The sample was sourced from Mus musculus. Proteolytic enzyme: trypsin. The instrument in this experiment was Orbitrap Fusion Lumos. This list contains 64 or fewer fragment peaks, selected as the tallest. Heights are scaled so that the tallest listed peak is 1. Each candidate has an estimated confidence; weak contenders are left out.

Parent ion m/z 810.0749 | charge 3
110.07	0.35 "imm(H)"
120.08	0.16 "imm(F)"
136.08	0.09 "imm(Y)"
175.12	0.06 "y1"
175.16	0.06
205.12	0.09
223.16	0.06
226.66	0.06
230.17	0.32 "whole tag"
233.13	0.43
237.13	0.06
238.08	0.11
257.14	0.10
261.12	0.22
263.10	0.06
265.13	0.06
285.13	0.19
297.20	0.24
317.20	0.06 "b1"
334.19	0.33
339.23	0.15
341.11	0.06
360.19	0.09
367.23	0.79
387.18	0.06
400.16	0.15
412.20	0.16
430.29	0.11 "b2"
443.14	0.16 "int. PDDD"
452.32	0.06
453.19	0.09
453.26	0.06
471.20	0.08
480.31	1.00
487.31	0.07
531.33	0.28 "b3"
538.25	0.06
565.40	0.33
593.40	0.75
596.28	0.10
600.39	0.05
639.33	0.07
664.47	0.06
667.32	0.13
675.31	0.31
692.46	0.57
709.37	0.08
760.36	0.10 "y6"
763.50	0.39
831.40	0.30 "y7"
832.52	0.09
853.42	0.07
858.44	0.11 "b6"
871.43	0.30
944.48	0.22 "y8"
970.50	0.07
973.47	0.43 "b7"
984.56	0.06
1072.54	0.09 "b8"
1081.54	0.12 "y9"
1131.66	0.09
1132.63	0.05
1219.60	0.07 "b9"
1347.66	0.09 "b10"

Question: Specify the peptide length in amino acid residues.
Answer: 19 amino acid residues.

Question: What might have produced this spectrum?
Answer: (tmt)-SLTPDDDVFQHLAYTYASR (0.90)

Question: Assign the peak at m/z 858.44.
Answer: m/z 858.44 corresponds to b6, i.e. the first 6 residues (SLTPDD), charge 1+.

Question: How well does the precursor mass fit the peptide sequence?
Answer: m/z calculated: 810.0709. Resulting error: +4.9 ppm.

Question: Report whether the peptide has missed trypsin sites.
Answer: No, none.

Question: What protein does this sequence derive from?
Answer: Carboxypeptidase M (Cpm, Q80V42), residues 214 to 232.